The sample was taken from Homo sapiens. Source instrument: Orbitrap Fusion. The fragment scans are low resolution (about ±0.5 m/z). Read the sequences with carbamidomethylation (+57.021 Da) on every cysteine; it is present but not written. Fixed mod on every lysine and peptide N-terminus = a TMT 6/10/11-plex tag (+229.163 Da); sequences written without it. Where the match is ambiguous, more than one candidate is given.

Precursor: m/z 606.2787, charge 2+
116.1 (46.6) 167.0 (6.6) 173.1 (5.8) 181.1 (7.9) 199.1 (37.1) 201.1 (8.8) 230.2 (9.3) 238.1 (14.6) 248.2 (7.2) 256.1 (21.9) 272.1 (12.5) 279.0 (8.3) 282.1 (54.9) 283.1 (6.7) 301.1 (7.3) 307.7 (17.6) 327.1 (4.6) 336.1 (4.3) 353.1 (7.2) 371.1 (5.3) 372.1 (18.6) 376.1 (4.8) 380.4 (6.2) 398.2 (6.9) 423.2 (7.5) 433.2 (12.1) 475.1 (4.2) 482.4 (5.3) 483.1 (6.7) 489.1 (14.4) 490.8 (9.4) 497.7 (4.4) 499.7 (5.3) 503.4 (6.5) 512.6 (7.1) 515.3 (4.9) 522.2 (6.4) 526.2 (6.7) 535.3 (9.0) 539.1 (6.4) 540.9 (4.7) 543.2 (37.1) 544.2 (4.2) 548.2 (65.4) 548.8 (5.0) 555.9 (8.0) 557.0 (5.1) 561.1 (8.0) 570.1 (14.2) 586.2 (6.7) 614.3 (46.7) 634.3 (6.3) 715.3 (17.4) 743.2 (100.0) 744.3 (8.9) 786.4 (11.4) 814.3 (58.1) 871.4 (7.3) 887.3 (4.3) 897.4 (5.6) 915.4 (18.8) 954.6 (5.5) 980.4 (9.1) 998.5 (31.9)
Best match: AGGQAEATT[Phospho]P
Probability correct: 98%
PTMs: phosphorylation on T9 | Molecular formula: C44[13C]4H80N12[15N]O21P | Precursor error: -0.4 ppm | Cleavages seen: 7 of 9 | Protein: Peroxisomal membrane protein 11C (PEX11G, Q96HA9) | Position in protein: 232-241 | Measured neutral mass: 1210.543 Da
Interpreted peaks:
| m/z | ion |
|---|---|
| 116.1 | y1 |
| 199.1 | y2-H3PO4 |
| 279.0 | y2-H2O |
| 301.1 | b1 |
| 371.1 | y4-H3PO4 |
| 398.2 | y3 |
| 515.3 | a4 |
| 526.2 | b4-NH3 |
| 543.2 | b4 |
| 544.2 | b4 iso1 |
| 614.3 | b5 |
| 743.2 | b6 |
| 744.3 | b6 iso1 |
| 786.4 | a7 |
| 814.3 | b7 |
| 897.4 | b8-H2O |
| 915.4 | b8 |
| 998.5 | b9-H3PO4 |